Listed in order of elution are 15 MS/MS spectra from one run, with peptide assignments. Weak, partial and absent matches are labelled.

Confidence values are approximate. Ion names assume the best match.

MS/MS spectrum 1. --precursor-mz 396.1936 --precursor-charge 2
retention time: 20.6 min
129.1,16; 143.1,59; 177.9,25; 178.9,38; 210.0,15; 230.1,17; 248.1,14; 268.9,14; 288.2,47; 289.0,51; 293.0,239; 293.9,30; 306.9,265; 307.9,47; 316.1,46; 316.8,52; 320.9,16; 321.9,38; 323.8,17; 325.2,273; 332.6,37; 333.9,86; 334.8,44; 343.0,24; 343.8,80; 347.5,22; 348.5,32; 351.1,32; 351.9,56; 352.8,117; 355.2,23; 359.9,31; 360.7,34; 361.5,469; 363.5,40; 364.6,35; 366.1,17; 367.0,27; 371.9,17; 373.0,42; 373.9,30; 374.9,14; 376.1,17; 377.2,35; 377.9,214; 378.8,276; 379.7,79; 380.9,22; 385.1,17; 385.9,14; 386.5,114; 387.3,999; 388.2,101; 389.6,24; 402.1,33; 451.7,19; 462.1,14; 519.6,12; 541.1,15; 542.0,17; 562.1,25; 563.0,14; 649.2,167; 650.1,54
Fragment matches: {"143.1": "b2", "289.0": "y2", "325.2": "y5²⁺", "387.3": "prec-H2O²⁺", "402.1": "y3", "649.2": "y5", "650.1": "y5 13C"}
Best match: AASC[+57.0215]INR [moderate, 70%]; alternatively none of these [very weak, 30%]

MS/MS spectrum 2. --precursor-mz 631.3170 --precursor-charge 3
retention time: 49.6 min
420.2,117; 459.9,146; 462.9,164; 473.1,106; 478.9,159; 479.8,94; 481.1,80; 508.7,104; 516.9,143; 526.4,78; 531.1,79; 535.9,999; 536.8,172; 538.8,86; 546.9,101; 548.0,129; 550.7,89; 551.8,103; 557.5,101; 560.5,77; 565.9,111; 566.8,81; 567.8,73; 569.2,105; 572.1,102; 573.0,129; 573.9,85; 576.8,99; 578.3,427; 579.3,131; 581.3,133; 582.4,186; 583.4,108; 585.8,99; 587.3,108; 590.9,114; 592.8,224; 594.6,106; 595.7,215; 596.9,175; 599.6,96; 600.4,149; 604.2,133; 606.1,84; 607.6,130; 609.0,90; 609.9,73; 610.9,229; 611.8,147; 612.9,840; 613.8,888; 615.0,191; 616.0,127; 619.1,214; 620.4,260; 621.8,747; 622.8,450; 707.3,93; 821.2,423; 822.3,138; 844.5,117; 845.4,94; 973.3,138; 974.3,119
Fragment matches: {"420.2": "y4", "459.9": "b8²⁺", "531.1": "y5-NH3", "535.9": "y10²⁺", "548.0": "y5", "578.3": "b5", "579.3": "b5 13C", "707.3": "b6", "821.2": "b7", "822.3": "b7 13C", "844.5": "b15²⁺", "973.3": "y9"}
Best match: PHVIMENPPQSLQSEGK selected as M+1 [strong, 90%]
Elemental formula: C81H131N23O27S | Bonds covered: 7 of 16

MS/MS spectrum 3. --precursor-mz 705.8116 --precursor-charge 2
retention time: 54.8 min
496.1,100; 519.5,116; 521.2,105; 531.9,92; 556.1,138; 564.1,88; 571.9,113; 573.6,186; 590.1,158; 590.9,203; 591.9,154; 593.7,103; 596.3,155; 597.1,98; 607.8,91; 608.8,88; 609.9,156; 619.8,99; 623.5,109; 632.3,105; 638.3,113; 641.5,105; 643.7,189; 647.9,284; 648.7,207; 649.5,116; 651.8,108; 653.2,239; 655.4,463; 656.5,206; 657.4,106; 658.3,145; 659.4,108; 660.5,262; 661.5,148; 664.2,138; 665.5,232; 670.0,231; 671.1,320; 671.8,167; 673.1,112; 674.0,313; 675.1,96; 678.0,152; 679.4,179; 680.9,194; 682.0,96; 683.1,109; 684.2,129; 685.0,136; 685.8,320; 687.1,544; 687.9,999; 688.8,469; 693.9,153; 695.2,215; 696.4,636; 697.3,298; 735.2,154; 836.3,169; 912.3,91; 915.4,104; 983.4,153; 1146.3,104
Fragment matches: {"658.3": "b5-H2O", "664.2": "y6", "696.4": "prec-H2O²⁺", "735.2": "y7", "836.3": "y8", "983.4": "y9", "1146.3": "y10"}
Best match: YTYFTAETDGSR [moderate, 75%]; alternatively none of these [very weak, 25%]

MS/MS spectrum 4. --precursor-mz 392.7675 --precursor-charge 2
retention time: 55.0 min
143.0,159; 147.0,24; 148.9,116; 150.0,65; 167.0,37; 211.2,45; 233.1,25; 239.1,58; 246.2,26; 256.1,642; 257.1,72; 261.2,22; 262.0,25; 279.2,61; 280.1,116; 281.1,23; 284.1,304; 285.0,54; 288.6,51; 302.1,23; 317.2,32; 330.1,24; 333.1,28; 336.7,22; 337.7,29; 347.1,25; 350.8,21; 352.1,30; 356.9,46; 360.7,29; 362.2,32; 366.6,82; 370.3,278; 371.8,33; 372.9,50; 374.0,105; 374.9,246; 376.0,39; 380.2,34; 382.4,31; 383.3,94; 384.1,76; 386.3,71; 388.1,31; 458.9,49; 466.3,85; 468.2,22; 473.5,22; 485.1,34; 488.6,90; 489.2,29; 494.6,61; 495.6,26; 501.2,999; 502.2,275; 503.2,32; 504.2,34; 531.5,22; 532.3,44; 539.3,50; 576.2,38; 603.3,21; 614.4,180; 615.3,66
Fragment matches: no ion series assigned
Best match: no confident match

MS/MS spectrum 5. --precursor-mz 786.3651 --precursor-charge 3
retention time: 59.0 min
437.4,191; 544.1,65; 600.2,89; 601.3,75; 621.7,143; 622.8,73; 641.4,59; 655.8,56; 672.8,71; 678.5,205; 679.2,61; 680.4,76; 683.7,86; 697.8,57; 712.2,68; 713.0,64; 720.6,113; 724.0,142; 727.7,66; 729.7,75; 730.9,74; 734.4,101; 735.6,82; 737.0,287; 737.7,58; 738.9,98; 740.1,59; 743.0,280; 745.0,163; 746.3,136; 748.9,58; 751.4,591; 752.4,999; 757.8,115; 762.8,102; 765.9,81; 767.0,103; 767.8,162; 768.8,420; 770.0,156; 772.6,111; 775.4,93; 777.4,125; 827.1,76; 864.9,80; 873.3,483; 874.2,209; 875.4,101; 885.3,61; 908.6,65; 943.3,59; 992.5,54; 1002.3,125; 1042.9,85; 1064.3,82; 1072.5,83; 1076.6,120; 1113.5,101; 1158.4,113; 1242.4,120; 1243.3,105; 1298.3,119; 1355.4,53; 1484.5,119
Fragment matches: {"437.4": "y8²⁺", "544.1": "b5", "600.2": "y5-H2O", "621.7": "b11²⁺", "678.5": "b12²⁺", "727.7": "y13-H2O²⁺", "737.0": "y13²⁺", "743.0": "b13²⁺", "777.4": "y14-H2O²⁺", "873.3": "y8", "874.2": "y8 13C", "885.3": "b8", "1002.3": "y9", "1072.5": "y19²⁺", "1242.4": "b11", "1243.3": "b11 13C", "1355.4": "b12", "1484.5": "b13"}
Best match: NVDSQNQVDIEIEPTGQNNDK [strong, 90%]
Elemental formula: C95H153N29O41 | Bonds covered: 6 of 20

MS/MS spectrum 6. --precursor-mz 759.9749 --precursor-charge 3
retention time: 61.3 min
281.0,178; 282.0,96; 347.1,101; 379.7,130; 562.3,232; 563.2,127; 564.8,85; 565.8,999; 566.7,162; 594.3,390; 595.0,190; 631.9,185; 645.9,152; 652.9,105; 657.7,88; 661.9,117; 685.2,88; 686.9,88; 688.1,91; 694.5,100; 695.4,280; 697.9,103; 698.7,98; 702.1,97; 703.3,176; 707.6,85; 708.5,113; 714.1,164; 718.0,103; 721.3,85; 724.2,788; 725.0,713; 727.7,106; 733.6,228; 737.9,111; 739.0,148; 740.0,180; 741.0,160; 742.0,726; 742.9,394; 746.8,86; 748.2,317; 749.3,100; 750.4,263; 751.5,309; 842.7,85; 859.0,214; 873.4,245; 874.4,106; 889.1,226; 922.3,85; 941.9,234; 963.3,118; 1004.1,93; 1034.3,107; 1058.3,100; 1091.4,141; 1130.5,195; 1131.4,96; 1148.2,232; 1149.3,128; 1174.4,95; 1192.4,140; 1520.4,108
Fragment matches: {"347.1": "y3", "379.7": "y7²⁺", "562.3": "y5", "565.8": "y10²⁺", "594.3": "y11²⁺", "595.0": "b5", "695.4": "y13²⁺", "703.3": "b12²⁺", "714.1": "a6", "724.2": "b6-H2O", "742.0": "b6", "742.9": "b6 13C", "751.5": "b13-H2O²⁺", "842.7": "y15²⁺", "859.0": "b15²⁺", "873.4": "y8", "874.4": "y8 13C", "889.1": "b7", "922.3": "y16²⁺", "1004.1": "b8", "1091.4": "b9", "1130.5": "y10", "1131.4": "y10 13C", "1148.2": "b10", "1149.3": "b10 13C", "1520.4": "b13"}
Best match: AM[+15.9949]TDC[+57.0215]FM[+15.9949]DSGPC[+57.0215]DPVSQSLK [very strong, 99%]
Elemental formula: C91H144N24O36S4 | Bonds covered: 11 of 19

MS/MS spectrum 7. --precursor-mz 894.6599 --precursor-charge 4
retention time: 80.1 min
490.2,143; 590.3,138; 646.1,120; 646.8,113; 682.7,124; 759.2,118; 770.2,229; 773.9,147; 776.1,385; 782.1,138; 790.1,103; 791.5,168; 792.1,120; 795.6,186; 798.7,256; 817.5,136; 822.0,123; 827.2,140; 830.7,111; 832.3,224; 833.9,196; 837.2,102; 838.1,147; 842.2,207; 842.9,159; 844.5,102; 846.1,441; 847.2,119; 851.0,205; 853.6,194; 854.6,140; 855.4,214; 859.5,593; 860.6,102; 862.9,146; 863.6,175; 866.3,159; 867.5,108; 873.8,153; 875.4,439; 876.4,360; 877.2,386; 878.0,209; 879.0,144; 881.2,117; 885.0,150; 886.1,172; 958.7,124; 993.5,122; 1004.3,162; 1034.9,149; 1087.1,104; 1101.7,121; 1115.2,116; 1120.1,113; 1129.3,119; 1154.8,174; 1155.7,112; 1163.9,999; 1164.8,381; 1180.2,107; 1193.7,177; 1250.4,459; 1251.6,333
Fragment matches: {"590.3": "y5", "791.5": "y7", "827.2": "y17²⁺", "844.5": "y8-H2O", "993.5": "b9 or y20²⁺", "1115.2": "y22²⁺", "1163.9": "y23²⁺", "1250.4": "b12", "1251.6": "b12 13C"}
Best match: ILSC[+57.0215]TPYSADAAPGWAFDGSSTGQATTANSDTNLK [weak, 60%]; alternatively none of these [weak, 40%]

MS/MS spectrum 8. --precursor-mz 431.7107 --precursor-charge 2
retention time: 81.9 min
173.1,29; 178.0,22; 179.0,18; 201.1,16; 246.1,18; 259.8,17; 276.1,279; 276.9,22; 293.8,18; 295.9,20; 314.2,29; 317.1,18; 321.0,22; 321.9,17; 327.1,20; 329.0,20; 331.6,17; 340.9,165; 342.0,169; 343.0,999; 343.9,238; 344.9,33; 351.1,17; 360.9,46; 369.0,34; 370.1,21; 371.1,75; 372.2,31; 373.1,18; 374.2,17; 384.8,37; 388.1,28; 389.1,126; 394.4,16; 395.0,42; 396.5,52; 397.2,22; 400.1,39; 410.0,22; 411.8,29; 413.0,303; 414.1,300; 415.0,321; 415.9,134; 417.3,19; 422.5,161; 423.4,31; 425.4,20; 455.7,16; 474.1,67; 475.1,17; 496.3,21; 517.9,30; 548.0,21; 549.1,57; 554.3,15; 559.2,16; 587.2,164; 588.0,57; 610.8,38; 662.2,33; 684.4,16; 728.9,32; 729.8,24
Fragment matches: {"173.1": "a2", "276.1": "y2", "314.2": "b3", "371.1": "y3-H2O", "389.1": "y3", "422.5": "prec-H2O²⁺", "474.1": "b4", "475.1": "b4 13C", "549.1": "y4", "587.2": "b5", "588.0": "b5 13C", "662.2": "y5"}
Best match: SLIC[+57.0215]LPC[+57.0215] [moderate, 80%]; alternatively none of these [very weak, 20%]

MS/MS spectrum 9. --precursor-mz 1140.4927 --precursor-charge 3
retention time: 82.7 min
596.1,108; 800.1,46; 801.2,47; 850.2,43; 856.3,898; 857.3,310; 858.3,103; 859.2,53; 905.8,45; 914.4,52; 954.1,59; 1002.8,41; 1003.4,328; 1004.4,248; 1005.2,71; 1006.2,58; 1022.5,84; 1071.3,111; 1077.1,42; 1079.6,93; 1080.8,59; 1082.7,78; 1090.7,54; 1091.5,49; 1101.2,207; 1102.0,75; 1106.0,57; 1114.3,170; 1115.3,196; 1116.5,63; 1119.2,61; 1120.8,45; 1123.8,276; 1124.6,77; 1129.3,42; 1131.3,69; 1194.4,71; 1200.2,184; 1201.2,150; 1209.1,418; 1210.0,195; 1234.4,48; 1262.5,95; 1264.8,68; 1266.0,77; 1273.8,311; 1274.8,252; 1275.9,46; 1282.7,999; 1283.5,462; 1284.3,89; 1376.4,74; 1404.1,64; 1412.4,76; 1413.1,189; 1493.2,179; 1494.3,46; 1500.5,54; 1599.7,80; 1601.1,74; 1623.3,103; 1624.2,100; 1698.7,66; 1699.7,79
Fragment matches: {"596.1": "y4", "856.3": "y6", "857.3": "y6 13C", "914.4": "b16²⁺", "1003.4": "y7", "1004.4": "y7 13C", "1022.5": "b18²⁺", "1079.6": "b19²⁺", "1082.7": "b10", "1114.3": "y8-NH3", "1131.3": "y8", "1200.2": "b21-H2O²⁺", "1209.1": "b21²⁺", "1262.5": "y9", "1273.8": "b22-H2O²⁺", "1282.7": "b22²⁺", "1376.4": "y10", "1413.1": "b24²⁺", "1500.5": "b13", "1599.7": "b14", "1623.3": "b27²⁺ or y27-H2O²⁺", "1698.7": "b15", "1699.7": "b15 13C"}
Best match: RVEAPESAIEC[+57.0215]EEVVEDTNMQFPYC[+57.0215]C[+57.0215]TR [strong, 90%]
Elemental formula: C141H219N39O52S4 | Bonds covered: 11 of 27

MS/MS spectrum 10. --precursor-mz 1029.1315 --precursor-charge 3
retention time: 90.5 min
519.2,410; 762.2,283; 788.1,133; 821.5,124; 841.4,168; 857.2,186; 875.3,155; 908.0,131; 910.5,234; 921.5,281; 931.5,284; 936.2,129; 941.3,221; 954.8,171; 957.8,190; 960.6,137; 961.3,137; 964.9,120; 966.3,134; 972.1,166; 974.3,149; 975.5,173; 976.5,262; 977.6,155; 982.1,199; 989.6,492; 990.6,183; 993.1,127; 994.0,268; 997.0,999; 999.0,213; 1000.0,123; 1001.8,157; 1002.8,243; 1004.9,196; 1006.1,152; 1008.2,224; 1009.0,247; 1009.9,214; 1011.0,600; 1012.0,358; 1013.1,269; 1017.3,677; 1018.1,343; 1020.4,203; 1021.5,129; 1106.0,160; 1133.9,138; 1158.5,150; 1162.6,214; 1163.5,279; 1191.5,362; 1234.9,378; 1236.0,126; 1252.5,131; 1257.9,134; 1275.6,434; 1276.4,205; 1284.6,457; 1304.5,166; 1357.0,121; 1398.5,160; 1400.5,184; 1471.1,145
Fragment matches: {"519.2": "y7", "762.2": "y10", "788.1": "b14²⁺", "841.4": "y18²⁺ or a8", "875.3": "y11", "921.5": "y19²⁺", "975.5": "b17²⁺", "1106.0": "b19²⁺", "1162.6": "b20²⁺", "1191.5": "b21²⁺", "1234.9": "b22²⁺", "1398.5": "y15"}
Best match: RPAGDC[+57.0215]DPYLVC[+57.0215]GLLM[+15.9949]DTC[+57.0215]LGSVGSGGGGK [strong, 90%]
Elemental formula: C126H205N37O45S4 | Bonds covered: 9 of 29

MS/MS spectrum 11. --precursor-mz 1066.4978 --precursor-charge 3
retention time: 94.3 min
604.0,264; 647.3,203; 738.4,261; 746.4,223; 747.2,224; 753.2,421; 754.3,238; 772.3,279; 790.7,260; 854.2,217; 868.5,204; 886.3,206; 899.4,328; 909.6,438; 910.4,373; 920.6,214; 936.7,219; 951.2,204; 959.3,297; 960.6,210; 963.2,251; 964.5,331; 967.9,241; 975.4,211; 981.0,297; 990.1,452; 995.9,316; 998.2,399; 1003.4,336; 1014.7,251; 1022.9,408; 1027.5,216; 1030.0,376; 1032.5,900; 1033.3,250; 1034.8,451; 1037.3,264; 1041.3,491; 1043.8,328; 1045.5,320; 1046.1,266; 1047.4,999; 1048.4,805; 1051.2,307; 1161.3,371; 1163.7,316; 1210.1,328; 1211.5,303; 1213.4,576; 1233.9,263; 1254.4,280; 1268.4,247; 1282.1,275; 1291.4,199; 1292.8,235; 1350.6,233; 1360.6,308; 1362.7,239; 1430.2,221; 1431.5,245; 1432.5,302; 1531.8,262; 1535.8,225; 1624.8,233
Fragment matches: {"647.3": "y8", "746.4": "y9", "772.3": "b7", "967.9": "b17²⁺", "1003.4": "y12", "1027.5": "y21²⁺", "1032.5": "b9", "1163.7": "y13", "1362.7": "y15-NH3"}
Best match: RPAGDC[+57.0215]DPYLVC[+57.0215]GLLMDTC[+57.0215]LGSVGSGGGGKK [strong, 90%]
Elemental formula: C132H217N39O45S4 | Bonds covered: 8 of 30

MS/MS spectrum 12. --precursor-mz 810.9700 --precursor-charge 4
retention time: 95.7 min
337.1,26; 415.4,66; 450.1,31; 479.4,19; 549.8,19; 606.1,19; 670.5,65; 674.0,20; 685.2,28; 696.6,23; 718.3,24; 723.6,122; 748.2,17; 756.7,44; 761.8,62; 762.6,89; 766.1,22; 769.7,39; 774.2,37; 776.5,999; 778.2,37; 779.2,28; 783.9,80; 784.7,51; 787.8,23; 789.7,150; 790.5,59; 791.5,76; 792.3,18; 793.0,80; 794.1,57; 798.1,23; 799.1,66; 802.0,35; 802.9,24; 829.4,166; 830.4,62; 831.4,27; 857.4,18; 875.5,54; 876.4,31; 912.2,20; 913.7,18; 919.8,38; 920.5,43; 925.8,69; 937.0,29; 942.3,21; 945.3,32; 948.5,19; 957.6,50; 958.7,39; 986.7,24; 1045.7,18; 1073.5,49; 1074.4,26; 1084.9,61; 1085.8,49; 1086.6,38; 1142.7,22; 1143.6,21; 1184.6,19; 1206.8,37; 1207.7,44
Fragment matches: {"337.1": "b3-NH3", "723.6": "y20³⁺", "789.7": "y22³⁺", "829.4": "y7", "830.4": "y7 13C", "875.5": "b8", "876.4": "b8 13C", "957.6": "y8", "958.7": "y8 13C", "986.7": "y18²⁺", "1073.5": "b10", "1074.4": "b10 13C", "1206.8": "b23²⁺"}
Best match: QPQLPPITPTPVVVRPPAPANIQPPSIIFR [strong, 90%]
Elemental formula: C152H246N40O38 | Bonds covered: 5 of 29

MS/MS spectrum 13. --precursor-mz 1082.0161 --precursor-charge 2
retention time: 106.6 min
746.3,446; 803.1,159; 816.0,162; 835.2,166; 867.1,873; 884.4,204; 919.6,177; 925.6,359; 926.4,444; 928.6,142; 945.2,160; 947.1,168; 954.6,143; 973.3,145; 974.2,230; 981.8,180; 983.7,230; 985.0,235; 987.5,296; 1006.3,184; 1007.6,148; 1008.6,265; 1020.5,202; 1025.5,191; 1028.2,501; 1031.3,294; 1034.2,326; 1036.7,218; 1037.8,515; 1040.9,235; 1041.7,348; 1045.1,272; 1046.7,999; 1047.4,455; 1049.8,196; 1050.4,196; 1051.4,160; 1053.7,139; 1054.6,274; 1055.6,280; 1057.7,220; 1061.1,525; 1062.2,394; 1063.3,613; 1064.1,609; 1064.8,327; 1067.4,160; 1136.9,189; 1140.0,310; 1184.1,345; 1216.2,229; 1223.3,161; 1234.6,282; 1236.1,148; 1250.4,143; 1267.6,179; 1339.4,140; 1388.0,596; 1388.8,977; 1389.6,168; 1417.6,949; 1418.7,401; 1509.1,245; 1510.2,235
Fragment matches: no ion series assigned
Best match: not identified

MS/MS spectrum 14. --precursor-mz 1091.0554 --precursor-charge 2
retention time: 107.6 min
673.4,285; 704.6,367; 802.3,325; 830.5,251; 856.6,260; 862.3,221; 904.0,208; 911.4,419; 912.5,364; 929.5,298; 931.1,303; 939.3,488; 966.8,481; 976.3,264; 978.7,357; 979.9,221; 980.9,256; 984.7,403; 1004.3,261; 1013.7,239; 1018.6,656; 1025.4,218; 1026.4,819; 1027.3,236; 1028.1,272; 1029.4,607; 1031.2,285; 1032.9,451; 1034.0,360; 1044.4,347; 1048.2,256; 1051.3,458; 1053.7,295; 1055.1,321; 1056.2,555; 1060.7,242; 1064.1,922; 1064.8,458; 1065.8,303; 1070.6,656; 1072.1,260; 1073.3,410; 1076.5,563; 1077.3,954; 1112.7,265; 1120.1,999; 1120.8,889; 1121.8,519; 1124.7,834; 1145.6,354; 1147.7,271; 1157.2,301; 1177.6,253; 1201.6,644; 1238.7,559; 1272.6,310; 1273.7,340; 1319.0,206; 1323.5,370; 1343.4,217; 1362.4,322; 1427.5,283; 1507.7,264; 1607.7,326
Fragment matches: {"802.3": "y8", "984.7": "y18²⁺", "1044.4": "y10", "1272.6": "y12", "1607.7": "y15"}
Best match: NVQTMTYADIELTVAALAEK [strong, 90%]
Elemental formula: C95H157N23O33S | Bonds covered: 5 of 19

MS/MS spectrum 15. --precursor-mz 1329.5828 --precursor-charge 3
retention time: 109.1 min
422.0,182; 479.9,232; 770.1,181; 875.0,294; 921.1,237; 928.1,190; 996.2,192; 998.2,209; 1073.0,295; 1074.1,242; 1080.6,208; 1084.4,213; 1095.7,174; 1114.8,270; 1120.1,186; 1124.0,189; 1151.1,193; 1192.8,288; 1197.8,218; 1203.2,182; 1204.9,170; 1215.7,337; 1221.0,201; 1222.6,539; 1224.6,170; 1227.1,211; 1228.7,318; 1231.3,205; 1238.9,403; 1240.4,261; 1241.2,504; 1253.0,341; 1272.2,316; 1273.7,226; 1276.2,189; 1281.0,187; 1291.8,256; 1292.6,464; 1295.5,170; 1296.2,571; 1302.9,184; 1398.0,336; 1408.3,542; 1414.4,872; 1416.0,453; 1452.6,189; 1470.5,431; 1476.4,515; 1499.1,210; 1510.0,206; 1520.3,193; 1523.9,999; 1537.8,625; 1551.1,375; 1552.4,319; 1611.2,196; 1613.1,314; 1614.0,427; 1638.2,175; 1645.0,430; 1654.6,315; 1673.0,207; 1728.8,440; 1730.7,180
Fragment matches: no ion series assigned
Best match: not identified

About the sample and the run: The biological material was derived from Pieris rapae rapae. The study characterizes the sperm proteome of the Cabbage White butterfly, comparing fertilizing eupyrene sperm with anucleate apyrene sperm. Sperm morphs were separated by panning from wild-caught adult males, pooled three males per biological replicate (six per morph), and analyzed label-free with technical replicates. The protease here was trypsin. MS2 spectra: CID, acquired on Orbitrap Fusion Lumos. Low-resolution MS/MS; allow 0.5 m/z on fragment masses.